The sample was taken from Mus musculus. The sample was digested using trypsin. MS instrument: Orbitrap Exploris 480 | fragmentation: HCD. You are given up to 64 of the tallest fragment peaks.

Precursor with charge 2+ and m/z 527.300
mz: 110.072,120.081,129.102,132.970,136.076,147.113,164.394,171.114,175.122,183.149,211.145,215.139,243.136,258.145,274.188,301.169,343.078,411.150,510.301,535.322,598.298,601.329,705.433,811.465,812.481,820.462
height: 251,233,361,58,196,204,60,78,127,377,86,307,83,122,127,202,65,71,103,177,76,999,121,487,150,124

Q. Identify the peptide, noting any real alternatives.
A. LEPIPTEVR, good, 95%

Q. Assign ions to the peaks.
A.
m/z 175.122: y1
m/z 183.149: internal PI-CO
m/z 211.145: internal PI
m/z 215.139: a2
m/z 243.136: b2
m/z 274.188: y2
m/z 301.169: y5 2+
m/z 601.329: y5
m/z 811.465: y7

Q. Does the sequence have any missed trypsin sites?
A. The peptide contains none.

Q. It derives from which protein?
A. Phospholipid-transporting ATPase ABCA1 (Abca1, P41233), residues 510 to 518.

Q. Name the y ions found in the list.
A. y1, y2, y5 and y7.